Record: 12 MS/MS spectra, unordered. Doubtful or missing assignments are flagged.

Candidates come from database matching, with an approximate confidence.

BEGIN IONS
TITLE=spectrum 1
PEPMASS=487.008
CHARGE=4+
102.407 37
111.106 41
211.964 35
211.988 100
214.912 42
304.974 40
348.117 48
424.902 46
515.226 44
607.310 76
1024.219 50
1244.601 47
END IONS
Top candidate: FHETLNEGLAILSEMIK
Posterior probability: 0.60
Other contenders: something else (prob. 0.40)
Fragment annotation: y5 at 607.310; b4 at 515.226

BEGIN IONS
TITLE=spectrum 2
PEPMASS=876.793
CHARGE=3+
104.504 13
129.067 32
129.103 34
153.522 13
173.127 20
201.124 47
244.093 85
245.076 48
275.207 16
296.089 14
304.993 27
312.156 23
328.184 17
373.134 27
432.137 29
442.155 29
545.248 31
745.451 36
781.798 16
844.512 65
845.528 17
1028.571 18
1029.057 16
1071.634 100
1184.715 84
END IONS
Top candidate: AGDESIVDLSDNDIINIVLEDLKK
Posterior probability: 0.90
Intensity explained: 80%; Cleavages seen: 9 of 23; Organism: Bacillus subtilis
Fragment annotation: y2 at 275.207; y6 at 745.451; y7 at 844.512; y9 at 1071.634; y10 at 1184.715; y18++ at 1028.571; b2 at 129.067; b3 at 244.093; b4 at 373.134; y1-H2O at 129.103; b5-H2O at 442.155; SI-CO internal at 173.127; SI internal at 201.124; DE internal at 245.076; IVD internal at 328.184; SDND internal at 432.137

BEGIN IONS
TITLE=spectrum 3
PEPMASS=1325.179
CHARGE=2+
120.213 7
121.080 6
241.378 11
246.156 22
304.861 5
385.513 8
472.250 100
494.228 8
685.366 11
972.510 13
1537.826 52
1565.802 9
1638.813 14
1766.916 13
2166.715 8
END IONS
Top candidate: VTVEYYGAQTPLNQLSSINVPEAR
Posterior probability: 0.90
Intensity explained: 74%; Cleavages seen: 6 of 23; Organism: Bacillus subtilis
Fragment annotation: y2 at 246.156; y4 at 472.250; y6 at 685.366; y9 at 972.510; y14 at 1537.826; y16 at 1766.916

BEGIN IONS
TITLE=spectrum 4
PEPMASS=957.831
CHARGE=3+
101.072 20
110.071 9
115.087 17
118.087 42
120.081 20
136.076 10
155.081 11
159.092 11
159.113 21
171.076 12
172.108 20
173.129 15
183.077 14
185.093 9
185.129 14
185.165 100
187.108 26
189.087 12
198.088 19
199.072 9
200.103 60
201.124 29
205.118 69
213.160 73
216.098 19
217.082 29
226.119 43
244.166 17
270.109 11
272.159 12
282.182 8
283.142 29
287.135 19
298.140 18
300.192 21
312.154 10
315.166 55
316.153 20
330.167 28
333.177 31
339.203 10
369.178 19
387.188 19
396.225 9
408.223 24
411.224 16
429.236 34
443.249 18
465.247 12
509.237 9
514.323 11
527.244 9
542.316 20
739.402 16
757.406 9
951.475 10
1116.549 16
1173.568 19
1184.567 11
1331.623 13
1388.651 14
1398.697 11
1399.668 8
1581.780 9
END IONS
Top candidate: LVSELGSAPESIHYELFGPQLSLAQSV
Posterior probability: 0.90
Intensity explained: 77%; Cleavages seen: 8 of 26; Organism: Bacillus subtilis
Fragment annotation: y1 at 118.087; y2 at 205.118; y3 at 333.177; b2 at 213.160; b3 at 300.192; b4 at 429.236; b5 at 542.316; b8 at 757.406; y2-H2O at 187.108; y3-H2O at 315.166; y3-NH3 at 316.153; y4-NH3 at 387.188; b3-H2O at 282.182; b4-H2O at 411.224; b8-H2O at 739.402; a2 at 185.165; a5 at 514.323; GP internal at 155.081; AQ-CO internal at 172.108; SI-CO internal at 173.129; LA internal at 185.129; SE-CO internal at 189.087; QS-H2O internal at 198.088; SE-H2O internal at 199.072; AQ internal at 200.103; SI internal at 201.124; QS internal at 216.098; SE internal at 217.082; PQ internal at 226.119; SLA internal at 272.159; GPQ internal at 283.142; AQS internal at 287.135; APE internal at 298.140; SEL-H2O internal at 312.154; SEL internal at 330.167; PQL internal at 339.203; GPQL internal at 396.225; immonium Q at 101.072; immonium H at 110.071; immonium F at 120.081; immonium Y at 136.076

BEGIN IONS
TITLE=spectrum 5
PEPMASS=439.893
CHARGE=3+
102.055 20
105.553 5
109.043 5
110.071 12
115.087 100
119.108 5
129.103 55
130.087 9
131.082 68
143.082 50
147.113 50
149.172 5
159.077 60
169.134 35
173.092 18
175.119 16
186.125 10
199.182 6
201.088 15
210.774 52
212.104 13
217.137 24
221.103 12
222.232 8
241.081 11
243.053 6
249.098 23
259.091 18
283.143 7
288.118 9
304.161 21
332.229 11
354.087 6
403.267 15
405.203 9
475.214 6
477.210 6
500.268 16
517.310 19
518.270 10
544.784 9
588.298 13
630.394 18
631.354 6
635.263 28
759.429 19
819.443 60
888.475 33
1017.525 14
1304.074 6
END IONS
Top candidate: AASAEEELNAGKK
Posterior probability: 0.99
Intensity explained: 44%; Cleavages seen: 10 of 12; Organism: Bacillus subtilis
Fragment annotation: y1 at 147.113; y3 at 332.229; y4 at 403.267; y5 at 517.310; y6 at 630.394; y7 at 759.429; y8 at 888.475; y9 at 1017.525; y10++ at 544.784; y11++ at 588.298; b2 at 143.082; y1-H2O at 129.103; y1-NH3 at 130.087; b3-H2O at 212.104; b4-H2O at 283.143; a2 at 115.087; SAE internal at 288.118; immonium E at 102.055

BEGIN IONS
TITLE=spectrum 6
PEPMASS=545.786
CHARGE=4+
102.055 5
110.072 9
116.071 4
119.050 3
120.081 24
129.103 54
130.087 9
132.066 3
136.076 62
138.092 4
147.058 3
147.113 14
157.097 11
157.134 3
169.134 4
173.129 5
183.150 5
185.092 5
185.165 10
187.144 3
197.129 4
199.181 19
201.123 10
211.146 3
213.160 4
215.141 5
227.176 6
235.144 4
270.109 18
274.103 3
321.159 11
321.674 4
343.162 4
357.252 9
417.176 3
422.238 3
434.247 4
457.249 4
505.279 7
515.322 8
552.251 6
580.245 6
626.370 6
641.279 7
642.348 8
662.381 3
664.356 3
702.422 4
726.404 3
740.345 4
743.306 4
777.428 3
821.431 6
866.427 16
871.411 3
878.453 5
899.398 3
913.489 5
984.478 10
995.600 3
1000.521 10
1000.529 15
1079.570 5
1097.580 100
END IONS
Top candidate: IKPGDFYYVPSGTLHALC[+71.0371]K
Posterior probability: 0.90
Organism: Bacillus subtilis
Fragment annotation: y1 at 147.113; y2 at 321.159; y3 at 434.247; y4 at 505.279; y5 at 642.348; y5++ at 321.674; y8 at 913.489; y8++ at 457.249; y9 at 1000.521; y10 at 1097.580; b7 at 821.431; b8 at 984.478; y1-H2O at 129.103; y1-NH3 at 130.087; y10-H2O at 1079.570; PS-CO internal at 157.097; VP-CO internal at 169.134; PS internal at 185.092; TL-CO internal at 187.144; VP internal at 197.129; TL internal at 215.141; PGD internal at 270.109; PSGT internal at 343.162; PGDF internal at 417.176; PGDFY internal at 580.245; PGDFYY internal at 743.306; immonium H at 110.072; immonium F at 120.081; immonium Y at 136.076

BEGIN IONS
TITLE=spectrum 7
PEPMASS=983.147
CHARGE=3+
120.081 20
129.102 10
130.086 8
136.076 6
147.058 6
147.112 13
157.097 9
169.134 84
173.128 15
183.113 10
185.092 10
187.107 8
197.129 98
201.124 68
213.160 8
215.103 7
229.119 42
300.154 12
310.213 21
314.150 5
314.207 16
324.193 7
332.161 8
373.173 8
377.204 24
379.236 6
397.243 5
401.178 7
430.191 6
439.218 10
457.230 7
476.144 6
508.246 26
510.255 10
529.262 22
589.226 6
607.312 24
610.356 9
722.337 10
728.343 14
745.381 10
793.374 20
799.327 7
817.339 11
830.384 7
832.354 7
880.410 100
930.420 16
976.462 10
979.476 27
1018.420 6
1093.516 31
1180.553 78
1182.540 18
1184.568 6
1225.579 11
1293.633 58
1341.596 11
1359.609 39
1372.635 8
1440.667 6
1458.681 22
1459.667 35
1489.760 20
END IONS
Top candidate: EVLDAC[+71.0371]DIKDADVPVISNVSADVMTEK
Posterior probability: 0.90
Organism: Bacillus subtilis
Fragment annotation: y1 at 147.112; y3 at 377.204; y4 at 508.246; y5 at 607.312; y6 at 722.337; y7 at 793.374; y8 at 880.410; y9 at 979.476; y10 at 1093.516; y11 at 1180.553; y12 at 1293.633; y14 at 1489.760; y14++ at 745.381; b2 at 229.119; b4 at 457.230; b7 at 817.339; b8 at 930.420; b12 at 1359.609; b13 at 1458.681; y1-H2O at 129.102; y1-NH3 at 130.086; b3-H2O at 324.193; b4-H2O at 439.218; b5-H2O at 510.255; b7-H2O at 799.327; b12-H2O at 1341.596; b13-H2O at 1440.667; b18-NH3++ at 976.462; a2 at 201.124; a3 at 314.207; VP-CO internal at 169.134; VS internal at 187.107; VP internal at 197.129; VL internal at 213.160; DV internal at 215.103; LDA internal at 300.154; PVI internal at 310.213; VSAD internal at 373.173; PVIS internal at 397.243; KDAD internal at 430.191; DAC[+71.0371]D internal at 476.144; PVISNV internal at 610.356

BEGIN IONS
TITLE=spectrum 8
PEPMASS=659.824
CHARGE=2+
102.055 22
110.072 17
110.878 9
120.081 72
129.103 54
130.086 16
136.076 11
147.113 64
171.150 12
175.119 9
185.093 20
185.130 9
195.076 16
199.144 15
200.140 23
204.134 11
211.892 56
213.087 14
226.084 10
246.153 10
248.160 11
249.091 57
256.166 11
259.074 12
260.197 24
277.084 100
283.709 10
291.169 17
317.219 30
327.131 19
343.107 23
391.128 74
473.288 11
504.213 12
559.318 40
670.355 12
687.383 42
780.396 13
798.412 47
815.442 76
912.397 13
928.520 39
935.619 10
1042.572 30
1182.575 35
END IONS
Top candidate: M(+15.99)ENIQQNQGLK
Posterior probability: 0.99
Intensity explained: 63%; Cleavages seen: 8 of 10; Organism: Bacillus subtilis
Fragment annotation: y1 at 147.113; y2 at 260.197; y3 at 317.219; y5 at 559.318; y6 at 687.383; y7 at 815.442; y8 at 928.520; y9 at 1042.572; b2 at 277.084; b3 at 391.128; b4 at 504.213; y1-H2O at 129.103; y1-NH3 at 130.086; y6-NH3 at 670.355; y7-NH3 at 798.412; b2-CH4SO at 213.087; b2-H2O at 259.074; b3-CH4SO at 327.131; a2 at 249.091; immonium E at 102.055

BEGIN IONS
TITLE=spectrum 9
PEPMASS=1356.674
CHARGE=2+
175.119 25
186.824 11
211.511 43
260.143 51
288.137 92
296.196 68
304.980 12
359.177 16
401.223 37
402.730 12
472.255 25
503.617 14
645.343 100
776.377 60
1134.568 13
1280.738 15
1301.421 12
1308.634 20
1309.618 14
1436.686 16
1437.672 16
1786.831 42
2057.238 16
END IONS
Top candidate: LC[+71.0371]IAPTGSISYVQSSTASVMPIMER
Posterior probability: 0.90
Organism: Bacillus subtilis
Fragment annotation: y1 at 175.119; y5 at 645.343; y6 at 776.377; y10 at 1134.568; y12 at 1308.634; y13 at 1436.686; b2 at 288.137; b3 at 401.223; b4 at 472.255; a2 at 260.143; C[+71.0371]IA internal at 359.177

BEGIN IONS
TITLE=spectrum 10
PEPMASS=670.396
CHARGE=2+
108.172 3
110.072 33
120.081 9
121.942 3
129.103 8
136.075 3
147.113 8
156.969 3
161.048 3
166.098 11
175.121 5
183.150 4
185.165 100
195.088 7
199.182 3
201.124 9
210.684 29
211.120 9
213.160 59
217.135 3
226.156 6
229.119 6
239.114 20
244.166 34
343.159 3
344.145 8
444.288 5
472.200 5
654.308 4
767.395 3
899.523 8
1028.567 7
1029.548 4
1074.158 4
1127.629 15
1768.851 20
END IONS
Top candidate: VIVEDLNISIPK
Posterior probability: 0.99
Intensity explained: 58%; Cleavages seen: 5 of 11; Organism: Bacillus subtilis
Fragment annotation: y1 at 147.113; y2 at 244.166; y8 at 899.523; y9 at 1028.567; y10 at 1127.629; b2 at 213.160; y1-H2O at 129.103; y2-H2O at 226.156; a2 at 185.165; IS internal at 201.124; VE internal at 229.119; VED internal at 344.145

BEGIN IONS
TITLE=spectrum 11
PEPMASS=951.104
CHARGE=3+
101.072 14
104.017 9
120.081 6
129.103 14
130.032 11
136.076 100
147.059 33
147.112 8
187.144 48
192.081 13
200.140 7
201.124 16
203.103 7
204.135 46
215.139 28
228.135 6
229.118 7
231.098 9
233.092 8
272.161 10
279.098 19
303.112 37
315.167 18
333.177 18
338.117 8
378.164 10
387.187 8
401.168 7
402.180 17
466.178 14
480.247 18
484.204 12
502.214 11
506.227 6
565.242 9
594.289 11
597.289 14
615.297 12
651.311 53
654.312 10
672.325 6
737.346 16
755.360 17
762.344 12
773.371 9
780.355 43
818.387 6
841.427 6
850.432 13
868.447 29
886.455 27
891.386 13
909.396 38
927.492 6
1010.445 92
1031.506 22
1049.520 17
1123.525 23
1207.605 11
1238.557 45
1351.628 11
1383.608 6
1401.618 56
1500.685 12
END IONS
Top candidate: TLGDDLGTLYC[+71.0371]QVYDITEEGNFEGK
Posterior probability: 0.90
Organism: Bacillus subtilis
Fragment annotation: y1 at 147.112; y2 at 204.135; y3 at 333.177; y4 at 480.247; y5 at 594.289; y6 at 651.311; y7 at 780.355; y8 at 909.396; y9 at 1010.445; y10 at 1123.525; y11 at 1238.557; y12 at 1401.618; y13 at 1500.685; b2 at 215.139; b3 at 272.161; b4 at 387.187; b5 at 502.214; b6 at 615.297; b7 at 672.325; b8 at 773.371; b9 at 886.455; b10 at 1049.520; b12 at 1351.628; y1-H2O at 129.103; y3-H2O at 315.167; y7-H2O at 762.344; y8-H2O at 891.386; y12-H2O at 1383.608; b5-H2O at 484.204; b6-H2O at 597.289; b7-H2O at 654.312; b8-H2O at 755.360; b9-H2O at 868.447; b10-H2O at 1031.506; a2 at 187.144; QV-CO internal at 200.140; DL-CO internal at 201.124; TE-CO internal at 203.103; QV internal at 228.135; DL internal at 229.118; TE internal at 231.098; YD internal at 279.098; C[+71.0371]Q internal at 303.112; YC[+71.0371] internal at 338.117; VYD internal at 378.164; LGDD internal at 401.168; C[+71.0371]QV internal at 402.180; YC[+71.0371]Q internal at 466.178; QVYD internal at 506.227; YC[+71.0371]QV internal at 565.242; immonium Q at 101.072; immonium F at 120.081; immonium Y at 136.076

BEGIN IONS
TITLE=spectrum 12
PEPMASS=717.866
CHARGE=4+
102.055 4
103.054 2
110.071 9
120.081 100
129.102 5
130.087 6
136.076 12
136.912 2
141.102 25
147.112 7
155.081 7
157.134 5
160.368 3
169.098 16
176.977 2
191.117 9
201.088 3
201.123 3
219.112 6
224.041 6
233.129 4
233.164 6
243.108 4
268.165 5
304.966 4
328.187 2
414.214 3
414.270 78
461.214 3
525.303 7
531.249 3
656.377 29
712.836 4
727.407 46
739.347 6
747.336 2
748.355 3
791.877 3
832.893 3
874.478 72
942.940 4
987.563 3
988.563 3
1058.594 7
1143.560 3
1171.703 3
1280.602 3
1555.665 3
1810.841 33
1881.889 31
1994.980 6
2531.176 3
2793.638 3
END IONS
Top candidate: APYGGGVHGALYHSQSVEAIFANQPGLK
Posterior probability: 0.90
Intensity explained: 90%; Cleavages seen: 13 of 27; Organism: Bacillus subtilis
Fragment annotation: y1 at 147.112; y4 at 414.270; y6 at 656.377; y7 at 727.407; y8 at 874.478; y9 at 987.563; y10 at 1058.594; b2 at 169.098; b8 at 739.347; b12 at 1143.560; b13 at 1280.602; b15++ at 748.355; b16++ at 791.877; b18 at 1810.841; b19 at 1881.889; b20 at 1994.980; y1-H2O at 129.102; y1-NH3 at 130.087; y5-NH3 at 525.303; b17-NH3++ at 832.893; a2 at 141.102; PG internal at 155.081; FA-CO internal at 191.117; EA internal at 201.088; FA internal at 219.112; NQ internal at 243.108; PGL internal at 268.165; LYH internal at 414.214; FANQ internal at 461.214; immonium E at 102.055; immonium H at 110.071; immonium F at 120.081; immonium Y at 136.076; y9 M+1 at 988.563

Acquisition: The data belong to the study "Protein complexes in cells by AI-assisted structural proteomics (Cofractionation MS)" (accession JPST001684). Sample from Bacillus subtilis subsp. subtilis str. 168. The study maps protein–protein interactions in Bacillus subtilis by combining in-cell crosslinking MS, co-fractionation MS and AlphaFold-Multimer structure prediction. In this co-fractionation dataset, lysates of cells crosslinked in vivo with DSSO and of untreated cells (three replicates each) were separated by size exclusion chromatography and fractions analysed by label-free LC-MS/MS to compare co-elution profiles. For digestion, trypsin was used. Instrument: Q Exactive.